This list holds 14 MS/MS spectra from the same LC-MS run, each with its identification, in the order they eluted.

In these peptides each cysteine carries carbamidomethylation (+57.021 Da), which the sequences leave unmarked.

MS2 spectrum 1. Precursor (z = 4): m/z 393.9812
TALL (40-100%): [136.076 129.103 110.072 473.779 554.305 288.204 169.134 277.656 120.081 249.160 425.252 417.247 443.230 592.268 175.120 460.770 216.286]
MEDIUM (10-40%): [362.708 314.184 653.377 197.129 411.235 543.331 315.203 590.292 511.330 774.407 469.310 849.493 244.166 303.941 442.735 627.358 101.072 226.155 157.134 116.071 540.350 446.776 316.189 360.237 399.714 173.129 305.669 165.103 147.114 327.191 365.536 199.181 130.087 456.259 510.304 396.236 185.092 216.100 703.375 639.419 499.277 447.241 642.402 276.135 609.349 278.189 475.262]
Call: RKVQDPPVVHELR - 99%
Precursor mass error: +3.9 ppm
Intensity explained: 47%
Cleavages seen: 8 of 12
Fragment matches: 110.072 (imm(H)); 473.779 (y8^2); 554.305 (y4); 288.204 (y2); 169.134 (int(PV-28)); 277.656 (y4^2); 425.252 (y7^2); 417.247 (y3); 175.120 (y1); 460.770 (b8^2); 362.708 (b6^2); 314.184 (b5^2); 653.377 (y5); 197.129 (int(PV)); 411.235 (b7^2); 849.493 (y7); 627.358 (b5); 101.072 (imm(Q)); 316.189 (y8^3); 305.669 (b5-17^2); 327.191 (y5^2); 510.304 (b9^2); 609.349 (b5-18)

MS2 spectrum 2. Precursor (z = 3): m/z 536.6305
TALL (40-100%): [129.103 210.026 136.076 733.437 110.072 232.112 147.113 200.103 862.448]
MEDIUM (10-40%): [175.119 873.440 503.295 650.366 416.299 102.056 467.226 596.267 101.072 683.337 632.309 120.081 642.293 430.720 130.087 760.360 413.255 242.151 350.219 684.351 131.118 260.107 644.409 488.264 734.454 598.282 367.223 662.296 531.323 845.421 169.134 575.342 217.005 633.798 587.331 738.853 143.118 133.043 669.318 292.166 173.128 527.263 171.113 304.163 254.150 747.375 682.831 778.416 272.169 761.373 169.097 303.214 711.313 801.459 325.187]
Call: CVYKPVQPGPHVVK - 90%
Precursor mass error: +2.7 ppm
Intensity explained: 36%
Cleavages seen: 5 of 13
Fragment matches: 129.103 (y1-18); 136.076 (imm(Y)); 733.437 (y7); 110.072 (imm(H)); 232.112 (a2); 147.113 (y1); 101.072 (imm(Q)); 130.087 (y1-17); 260.107 (b2); 488.264 (int(PGPHV)); 367.223 (y7^2); 587.331 (int(PGPHVV)); 133.043 (a1); 173.128 (y3^2); 747.375 (b6); 325.187 (int(PVQ))

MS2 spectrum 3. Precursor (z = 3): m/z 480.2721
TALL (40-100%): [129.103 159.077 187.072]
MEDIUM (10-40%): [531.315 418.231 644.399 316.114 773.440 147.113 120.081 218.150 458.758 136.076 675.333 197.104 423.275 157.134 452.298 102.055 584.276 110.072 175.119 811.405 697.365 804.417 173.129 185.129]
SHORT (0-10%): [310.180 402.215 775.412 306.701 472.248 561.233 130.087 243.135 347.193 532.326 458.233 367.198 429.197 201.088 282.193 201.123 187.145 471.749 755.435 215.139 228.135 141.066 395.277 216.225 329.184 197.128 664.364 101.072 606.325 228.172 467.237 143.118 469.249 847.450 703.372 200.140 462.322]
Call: VKLSSLNLDNHAK - 90%
Precursor mass error: +0.3 ppm
Intensity explained: 25%
Cleavages seen: 7 of 12
Fragment matches: 129.103 (y1-18); 147.113 (y1); 218.150 (y2); 584.276 (y5); 110.072 (imm(H)); 811.405 (y7); 697.365 (y6); 130.087 (y1-17); 201.123 (y2-17); 606.325 (y11^2); 228.172 (b2); 469.249 (y4); 200.140 (y2-18)
Likely co-fragmented peptide: DAELIAEAK, 2+, precursor 480.26. Ions: 187.072 (b2); 316.114 (b3); 347.193 (y3); 418.231 (y4); 429.197 (b4); 531.315 (y5); 644.399 (y6); 773.440 (y7)

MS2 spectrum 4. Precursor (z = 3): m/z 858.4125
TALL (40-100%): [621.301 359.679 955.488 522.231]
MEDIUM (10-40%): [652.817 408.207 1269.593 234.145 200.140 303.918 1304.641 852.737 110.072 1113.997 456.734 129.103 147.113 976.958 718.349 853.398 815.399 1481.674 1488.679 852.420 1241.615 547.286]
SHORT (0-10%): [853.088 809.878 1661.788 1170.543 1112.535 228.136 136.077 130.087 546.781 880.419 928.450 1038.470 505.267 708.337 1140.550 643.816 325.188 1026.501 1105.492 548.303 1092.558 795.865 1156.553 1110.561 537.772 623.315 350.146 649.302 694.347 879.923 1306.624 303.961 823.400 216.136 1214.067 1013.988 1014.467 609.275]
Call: RSYDVPPPPMEPDHPFYSNISK - 99%
Precursor mass error: +3.9 ppm
Intensity explained: 85%
Cleavages seen: 14 of 21
Fragment matches: 621.301 (b5); 359.679 (b6^2); 955.488 (y8); 522.231 (b4); 652.817 (y11^2); 408.207 (b7^2); 1269.593 (b11); 234.145 (y2); 200.140 (int(NI-28)); 1304.641 (y11); 852.737 (precursor-17^3); 110.072 (imm(H)); 1113.997 (b19^2); 456.734 (b8^2); 129.103 (y1-18); 147.113 (y1); 976.958 (y17^2); 718.349 (b6); 815.399 (b7); 1481.674 (b13); 852.420 (precursor-18^3); 547.286 (y9^2 13C); 809.878 (b14^2); 1661.788 (y14); 1170.543 (b20^2); 228.136 (int(NI)); 136.077 (imm(Y)); 130.087 (y1-17); 546.781 (y9^2); 880.419 (y15^2 13C); 928.450 (y16^2); 505.267 (b9^2); 708.337 (y12-18^2); 1140.550 (b10); 643.816 (y11-18^2); 1026.501 (y18^2); 1105.492 (b19-17^2); 548.303 (y5); 1092.558 (y9); 1156.553 (y20-18^2); 537.772 (y9-18^2); 350.146 (int(PDH)); 649.302 (int(PPPPME)); 694.347 (y6-17); 879.923 (y15^2); 216.136 (y2-18); 1214.067 (b21^2)

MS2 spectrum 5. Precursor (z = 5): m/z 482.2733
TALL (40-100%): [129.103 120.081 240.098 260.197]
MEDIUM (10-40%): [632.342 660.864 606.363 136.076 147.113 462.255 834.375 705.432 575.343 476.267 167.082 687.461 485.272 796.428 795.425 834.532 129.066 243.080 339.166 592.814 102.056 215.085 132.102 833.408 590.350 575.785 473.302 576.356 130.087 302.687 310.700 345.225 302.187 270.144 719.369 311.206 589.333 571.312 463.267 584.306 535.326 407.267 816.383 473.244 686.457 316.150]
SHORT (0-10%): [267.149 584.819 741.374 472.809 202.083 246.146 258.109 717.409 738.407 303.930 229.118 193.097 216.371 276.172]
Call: KALEEAGFKLPCQLHQVIVAR - 90%
Precursor mass error: +4.0 ppm
Intensity explained: 14%
Cleavages seen: 5 of 20
Fragment matches: 120.081 (imm(F)); 660.864 (y11^2); 102.056 (imm(E)); 345.225 (y3); 589.333 (y15^3); 571.312 (b5); 717.409 (y12^2)
Likely co-fragmented peptide: KKFPFGYISDLK, 3+, precursor 481.61. Ions: 147.113 (y1); 260.197 (y2); 462.255 (y4); 575.343 (y5); 738.407 (y6); 795.425 (y7)

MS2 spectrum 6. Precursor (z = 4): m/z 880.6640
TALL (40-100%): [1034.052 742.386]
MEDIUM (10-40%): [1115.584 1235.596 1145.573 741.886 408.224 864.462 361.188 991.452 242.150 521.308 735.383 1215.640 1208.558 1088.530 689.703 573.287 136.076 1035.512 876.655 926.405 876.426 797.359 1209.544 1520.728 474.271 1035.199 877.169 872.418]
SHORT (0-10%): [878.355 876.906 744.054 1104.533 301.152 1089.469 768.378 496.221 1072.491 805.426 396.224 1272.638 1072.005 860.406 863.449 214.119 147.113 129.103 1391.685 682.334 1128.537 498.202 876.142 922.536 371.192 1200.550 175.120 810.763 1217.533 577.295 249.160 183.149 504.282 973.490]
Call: ADRDQYELLCLDNTRKPVDQYEDCYLAR - 90%
Precursor mass error: +2.1 ppm
Intensity explained: 18%
Cleavages seen: 11 of 27
Fragment matches: 991.452 (b8); 1208.558 (y19^2); 136.076 (imm(Y)); 926.405 (y7); 797.359 (y6); 878.355 (b7); 1104.533 (b9); 1089.469 (y8); 768.378 (b19^3); 496.221 (b8^2); 1072.005 (y17^2); 682.334 (y5); 1128.537 (y18^2); 175.120 (y1); 1217.533 (y9)

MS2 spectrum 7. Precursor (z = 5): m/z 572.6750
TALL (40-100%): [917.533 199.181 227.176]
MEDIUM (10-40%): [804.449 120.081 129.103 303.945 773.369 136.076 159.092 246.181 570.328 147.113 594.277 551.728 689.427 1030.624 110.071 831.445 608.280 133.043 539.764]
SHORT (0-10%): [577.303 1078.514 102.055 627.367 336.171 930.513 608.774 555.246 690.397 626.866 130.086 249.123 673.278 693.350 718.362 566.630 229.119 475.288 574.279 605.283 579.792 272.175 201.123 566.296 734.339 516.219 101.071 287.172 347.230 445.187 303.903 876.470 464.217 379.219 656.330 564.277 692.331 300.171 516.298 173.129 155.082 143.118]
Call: HFEQMKDDAIVCNIGHFDVEIDVK - 90%
Precursor mass error: +0.7 ppm
Intensity explained: 23%
Cleavages seen: 9 of 23
Fragment matches: 120.081 (imm(F)); 129.103 (y1-18); 773.369 (y13^2); 246.181 (y2); 147.113 (y1); 551.728 (b9^2); 110.071 (imm(H)); 608.280 (b10^2); 133.043 (imm(C(cam))); 102.055 (imm(E)); 130.086 (y1-17); 673.278 (b5); 693.350 (y12^2); 579.792 (y10^2); 516.219 (b8^2); 101.071 (imm(Q))

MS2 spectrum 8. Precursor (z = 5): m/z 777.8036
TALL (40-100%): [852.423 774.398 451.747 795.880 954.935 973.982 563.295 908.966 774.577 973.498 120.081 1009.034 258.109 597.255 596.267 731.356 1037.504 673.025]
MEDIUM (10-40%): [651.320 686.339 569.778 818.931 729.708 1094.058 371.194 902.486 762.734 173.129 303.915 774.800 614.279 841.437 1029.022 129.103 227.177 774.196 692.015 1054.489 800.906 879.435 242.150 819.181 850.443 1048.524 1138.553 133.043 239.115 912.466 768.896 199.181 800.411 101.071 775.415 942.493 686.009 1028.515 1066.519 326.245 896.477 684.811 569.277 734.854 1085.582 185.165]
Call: QELNEPPKQSTSFLVLQEILESDGKGDPNKPSGFR - 90%
Precursor mass error: +5.8 ppm
Intensity explained: 51%
Cleavages seen: 12 of 34
Fragment matches: 852.423 (y16^2); 774.398 (precursor-17^5); 451.747 (y8^2); 795.880 (y15^2); 563.295 (y5); 908.966 (y17^2); 120.081 (imm(F)); 258.109 (b2); 597.255 (b5-17); 596.267 (b5-18); 731.356 (y14^2); 729.708 (y20^3); 1094.058 (y20^2); 371.194 (b3); 902.486 (y8); 762.734 (y21^3); 614.279 (b5); 1029.022 (y19-18^2 13C); 227.177 (int(IL)); 774.196 (precursor-18^5); 692.015 (y19^3); 242.150 (int(LQ)); 199.181 (int(IL-28)); 800.411 (b14^2); 101.071 (a1); 1028.515 (y19-18^2); 326.245 (int(LVL)); 734.854 (b13-18^2)

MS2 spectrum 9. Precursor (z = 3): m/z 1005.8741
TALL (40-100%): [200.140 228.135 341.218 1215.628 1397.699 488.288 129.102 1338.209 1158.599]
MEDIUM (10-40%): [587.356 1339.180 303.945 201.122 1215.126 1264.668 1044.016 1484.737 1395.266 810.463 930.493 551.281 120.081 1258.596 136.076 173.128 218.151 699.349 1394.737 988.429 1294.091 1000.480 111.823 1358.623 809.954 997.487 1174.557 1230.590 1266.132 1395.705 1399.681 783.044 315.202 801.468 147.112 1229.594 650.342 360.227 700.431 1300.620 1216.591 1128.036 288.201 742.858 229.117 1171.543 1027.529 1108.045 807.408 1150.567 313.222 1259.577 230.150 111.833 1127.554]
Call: NILFVITKPDVYKSPASDTYIVFGEAK - 99%
Precursor mass error: -0.0 ppm
Intensity explained: 68%
Cleavages seen: 15 of 26
Fragment matches: 200.140 (a2); 228.135 (b2); 341.218 (b3); 1215.628 (y22^2 13C); 1397.699 (y13); 488.288 (b4); 129.102 (y1-18); 1338.209 (y24^2); 1158.599 (y21^2); 587.356 (b5); 201.122 (y2-17); 1215.126 (y22^2); 1264.668 (y23^2); 1044.016 (y19^2); 1484.737 (y14); 810.463 (b14^2 13C); 551.281 (y5); 120.081 (imm(F)); 136.076 (imm(Y)); 218.151 (y2); 699.349 (y13^2); 1394.737 (y25^2); 809.954 (b14^2); 1230.590 (y11 13C); 147.112 (y1); 1229.594 (y11); 650.342 (y6); 360.227 (int(LFV)); 700.431 (b6); 1300.620 (y12); 742.858 (y14^2); 1027.529 (y9); 313.222 (a3); 230.150 (int(TK))

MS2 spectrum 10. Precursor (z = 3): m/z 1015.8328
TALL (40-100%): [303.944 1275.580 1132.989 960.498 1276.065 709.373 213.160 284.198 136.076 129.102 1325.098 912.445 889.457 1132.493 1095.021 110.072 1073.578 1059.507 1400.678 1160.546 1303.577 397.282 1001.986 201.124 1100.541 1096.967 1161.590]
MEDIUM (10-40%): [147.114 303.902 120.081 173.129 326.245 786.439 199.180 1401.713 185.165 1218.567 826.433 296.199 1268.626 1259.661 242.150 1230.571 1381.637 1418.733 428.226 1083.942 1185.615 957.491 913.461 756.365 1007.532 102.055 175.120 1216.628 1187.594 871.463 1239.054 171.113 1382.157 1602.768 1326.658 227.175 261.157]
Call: VAILVDDMADTCGTICHAADKLLSAGATR - 90%
Precursor mass error: +1.2 ppm
Intensity explained: 24%
Cleavages seen: 10 of 28
Fragment matches: 1275.580 (y24^2); 284.198 (b3); 1325.098 (y25^2); 1095.021 (y21^2); 110.072 (imm(H)); 1059.507 (y20^2); 1160.546 (y22^2); 397.282 (b4); 1001.986 (y19^2); 326.245 (int(ILV)); 1381.637 (y26^2); 175.120 (y1); 871.463 (y17^2); 171.113 (b2)

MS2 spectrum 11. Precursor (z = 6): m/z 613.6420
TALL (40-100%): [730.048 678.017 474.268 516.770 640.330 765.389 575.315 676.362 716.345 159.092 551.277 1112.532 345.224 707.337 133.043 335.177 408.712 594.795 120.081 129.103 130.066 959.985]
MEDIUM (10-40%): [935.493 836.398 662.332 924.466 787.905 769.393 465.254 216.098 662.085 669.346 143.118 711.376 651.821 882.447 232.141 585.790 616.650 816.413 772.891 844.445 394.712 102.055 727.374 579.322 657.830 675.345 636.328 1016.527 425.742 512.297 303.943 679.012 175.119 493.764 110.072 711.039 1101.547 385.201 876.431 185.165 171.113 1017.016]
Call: IRFHDFLGDSWGILFSHPRDFTPVCTTELGR - 99%
Precursor mass error: +1.0 ppm
Intensity explained: 48%
Cleavages seen: 16 of 30
Fragment matches: 474.268 (y4); 575.315 (y5); 676.362 (y6); 716.345 (b12^2); 159.092 (imm(W)); 551.277 (b9^2); 345.224 (y3); 707.337 (b12-18^2); 133.043 (imm(C(cam))); 335.177 (b5^2); 408.712 (b6^2); 594.795 (b10^2); 120.081 (imm(F)); 836.398 (y7); 465.254 (b7^2); 669.346 (b5); 143.118 (int(LG-28)); 882.447 (b22^3); 232.141 (y2); 585.790 (b10-18^2); 816.413 (b6); 772.891 (b13^2); 102.055 (imm(E)); 175.119 (y1); 493.764 (b8^2); 110.072 (imm(H)); 1101.547 (b9); 171.113 (int(LG))

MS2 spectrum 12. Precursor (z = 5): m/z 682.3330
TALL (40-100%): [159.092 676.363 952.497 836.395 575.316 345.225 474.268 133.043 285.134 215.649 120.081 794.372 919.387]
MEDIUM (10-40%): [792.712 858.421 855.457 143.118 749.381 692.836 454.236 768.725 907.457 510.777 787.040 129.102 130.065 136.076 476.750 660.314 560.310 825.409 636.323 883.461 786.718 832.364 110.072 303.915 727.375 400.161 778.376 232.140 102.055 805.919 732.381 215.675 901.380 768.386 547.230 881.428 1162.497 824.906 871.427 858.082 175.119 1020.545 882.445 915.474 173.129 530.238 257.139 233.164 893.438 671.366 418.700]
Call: FHDFLGDSWGILFSHPRDFTPVCTTELGR - 99%
Precursor mass error: +2.7 ppm
Intensity explained: 56%
Cleavages seen: 18 of 28
Fragment matches: 159.092 (imm(W)); 676.363 (y6); 836.395 (y7); 575.316 (y5); 345.225 (y3); 474.268 (y4); 133.043 (imm(C(cam))); 285.134 (b2); 120.081 (imm(F)); 919.387 (b8); 792.712 (b20^3); 858.421 (b22^3 13C); 749.381 (y19^3); 768.725 (y20^3 13C); 660.314 (b5); 825.409 (y14^2 13C); 832.364 (b7); 110.072 (imm(H)); 400.161 (b3); 232.140 (y2); 102.055 (imm(E)); 901.380 (b8-18); 768.386 (y20^3); 547.230 (b4); 1162.497 (b10); 824.906 (y14^2); 858.082 (b22^3); 175.119 (y1); 257.139 (a2); 893.438 (y15^2); 418.700 (y7^2)

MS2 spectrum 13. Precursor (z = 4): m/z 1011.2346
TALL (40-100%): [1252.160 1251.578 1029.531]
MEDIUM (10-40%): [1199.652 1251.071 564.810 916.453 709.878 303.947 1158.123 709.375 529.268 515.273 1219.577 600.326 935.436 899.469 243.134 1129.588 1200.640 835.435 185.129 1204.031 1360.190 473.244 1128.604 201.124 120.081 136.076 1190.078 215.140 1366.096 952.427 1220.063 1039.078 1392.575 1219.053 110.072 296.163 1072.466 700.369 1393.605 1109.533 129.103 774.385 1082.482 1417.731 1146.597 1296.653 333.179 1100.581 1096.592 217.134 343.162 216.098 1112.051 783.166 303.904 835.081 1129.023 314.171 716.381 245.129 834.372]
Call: AAICSGKVEIVAINDPFIDLNYM(ox)VYM(ox)FQYDSTHGK - 90%
Precursor mass error: +2.3 ppm
Intensity explained: 39%
Cleavages seen: 11 of 34
Fragment matches: 1251.578 (y20^2 13C); 1029.531 (b10); 1199.652 (b12); 1251.071 (y20^2); 564.810 (b11^2); 916.453 (b9); 529.268 (y5); 515.273 (b10^2); 600.326 (b12^2); 935.436 (y8); 1128.604 (b11); 120.081 (imm(F)); 136.076 (imm(Y)); 1392.575 (y11); 110.072 (imm(H)); 1072.466 (y17^2); 700.369 (int(PFIDLN)); 129.103 (y1-18); 1082.482 (y9); 343.162 (int(IND)); 1129.023 (y18^2); 834.372 (y20^3)

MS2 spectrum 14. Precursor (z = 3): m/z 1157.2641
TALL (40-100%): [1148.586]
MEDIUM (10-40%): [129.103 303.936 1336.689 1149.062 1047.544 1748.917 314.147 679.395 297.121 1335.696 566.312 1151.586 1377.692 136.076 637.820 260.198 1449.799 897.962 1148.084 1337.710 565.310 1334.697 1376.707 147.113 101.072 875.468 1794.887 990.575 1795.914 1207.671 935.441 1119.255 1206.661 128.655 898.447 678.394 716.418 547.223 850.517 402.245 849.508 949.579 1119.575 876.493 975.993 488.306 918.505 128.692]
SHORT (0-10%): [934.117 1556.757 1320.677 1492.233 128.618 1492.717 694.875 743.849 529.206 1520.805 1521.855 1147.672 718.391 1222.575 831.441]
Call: DRVYLASLETLDNGKPFQESYVLDLDEVIK - 90%
Precursor mass error: +1.2 ppm
Intensity explained: 37%
Cleavages seen: 12 of 29
Fragment matches: 1148.586 (b10); 129.103 (y1-18); 1047.544 (b9); 1151.586 (precursor-17^3); 1377.692 (b24^2); 136.076 (imm(Y)); 260.198 (y2); 897.962 (y15^2); 1376.707 (b12); 147.113 (y1); 101.072 (imm(Q)); 1794.887 (y15); 1207.671 (y10 13C); 1206.661 (y10); 716.418 (y6); 488.306 (y4); 918.505 (b8); 718.391 (b6); 831.441 (y7)

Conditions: The sample originates from Mus musculus. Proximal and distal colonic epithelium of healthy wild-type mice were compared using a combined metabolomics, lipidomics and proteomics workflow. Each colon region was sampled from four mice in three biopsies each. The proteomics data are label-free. Sample details: genotype: wild type; health: healthy. The digesting enzyme was trypsin. Which instrument and fragmentation? Q Exactive HF-X and HCD.